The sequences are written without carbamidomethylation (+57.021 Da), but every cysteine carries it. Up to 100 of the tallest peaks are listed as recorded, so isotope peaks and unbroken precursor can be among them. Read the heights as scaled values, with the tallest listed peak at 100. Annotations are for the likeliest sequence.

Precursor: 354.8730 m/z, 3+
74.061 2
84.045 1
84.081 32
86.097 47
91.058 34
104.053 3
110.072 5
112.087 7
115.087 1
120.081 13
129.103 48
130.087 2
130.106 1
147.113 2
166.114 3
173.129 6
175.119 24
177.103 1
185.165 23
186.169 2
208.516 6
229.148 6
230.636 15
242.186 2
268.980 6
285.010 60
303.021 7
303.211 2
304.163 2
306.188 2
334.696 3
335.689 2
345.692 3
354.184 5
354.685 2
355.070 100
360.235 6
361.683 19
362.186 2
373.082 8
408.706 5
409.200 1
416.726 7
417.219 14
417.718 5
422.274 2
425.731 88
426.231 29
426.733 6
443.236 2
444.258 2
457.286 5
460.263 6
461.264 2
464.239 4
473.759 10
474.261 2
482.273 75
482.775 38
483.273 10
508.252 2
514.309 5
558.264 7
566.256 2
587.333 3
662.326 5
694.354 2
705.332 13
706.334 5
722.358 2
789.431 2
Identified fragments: 175.119 (y1 +R), 304.163 (y2 +E), 460.263 (y3 +R), 230.636 (y3++), 722.358 (y5 +FD), 361.683 (y5++), 425.731 (y6++ +K), 482.273 (y7++ +L), 443.236 (y3-NH3), 558.264 (y4-NH3), 705.332 (y5-NH3), 416.726 (y6-H2O++), 417.219 (y6-NH3++), 473.759 (y7-NH3++), 185.165 (a2), 242.186 (int(LK)), 84.045 (immonium E-H2O), 84.081 (immonium K-NH3), 86.097 (immonium L/I), 112.087 (immonium R-NH3), 120.081 (immonium F), 186.169 (a2 13C), 362.186 (y5++ 13C), 417.718 (y6-NH3++ 13C), 426.231 (y6++ 13C), 426.733 (y6++ 13C2), 461.264 (y3 13C), 474.261 (y7-NH3++ 13C), 482.775 (y7++ 13C), 483.273 (y7++ 13C2), 706.334 (y5-NH3 13C)
Best hit: VLKFDRER
Confidence in the match: 99%
Alternatives: none in contention
Modified residues: none; Elemental formula: C47H79N15O13; Cleavages seen: 6 of 7; Measured neutral mass: 1061.597 Da

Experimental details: The enzyme used for digestion was trypsin. Instrument used: Q Exactive. Fragmentation used: HCD.